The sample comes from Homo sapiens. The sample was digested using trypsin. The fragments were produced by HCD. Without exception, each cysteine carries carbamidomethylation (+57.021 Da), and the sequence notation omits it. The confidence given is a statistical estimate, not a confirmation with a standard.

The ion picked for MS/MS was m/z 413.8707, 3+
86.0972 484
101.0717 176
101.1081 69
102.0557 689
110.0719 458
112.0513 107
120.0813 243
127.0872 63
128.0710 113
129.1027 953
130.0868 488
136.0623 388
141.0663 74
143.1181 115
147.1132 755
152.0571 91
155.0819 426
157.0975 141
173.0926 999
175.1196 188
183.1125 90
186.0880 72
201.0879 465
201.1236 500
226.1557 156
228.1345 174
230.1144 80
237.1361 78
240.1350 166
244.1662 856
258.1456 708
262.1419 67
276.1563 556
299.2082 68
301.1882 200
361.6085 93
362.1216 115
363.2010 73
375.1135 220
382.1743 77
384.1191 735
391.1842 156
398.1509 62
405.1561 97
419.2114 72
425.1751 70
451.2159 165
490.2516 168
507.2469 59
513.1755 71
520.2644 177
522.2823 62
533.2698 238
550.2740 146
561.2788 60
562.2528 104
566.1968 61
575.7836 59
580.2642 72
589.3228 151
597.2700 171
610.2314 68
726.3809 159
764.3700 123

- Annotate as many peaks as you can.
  [(147.1132, "y1 +K"), (276.1563, "y2 +E"), (391.1842, "y3 +D"), (490.2516, "y4 +V"), (589.3228, "y5 +V"), (726.3809, "y6 +H"), (520.2644, "y9(2+) +ANQ"), (201.0879, "b2 +AE"), (129.1027, "y1-H2O"), (130.0868, "y1-NH3"), (258.1456, "y2-H2O"), (419.2114, "y7-NH3(2+)"), (575.7836, "y10-H2O(2+)"), (173.0926, "a2"), (101.0717, "imm Q"), (101.1081, "imm K"), (102.0557, "imm E"), (110.0719, "imm H")]

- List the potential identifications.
  AEANQHVVDEK (prob. 99%)

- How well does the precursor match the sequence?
  The theoretical value, m/z 413.8703, yields a relative error of +0.9 ppm.

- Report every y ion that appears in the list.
  y1, y2, y3, y4, y5, y6 and y9.

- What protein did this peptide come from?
  Regulator of G-protein signaling 19 (RGS19, P49795), residues 128 to 138.

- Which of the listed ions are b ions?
  b2.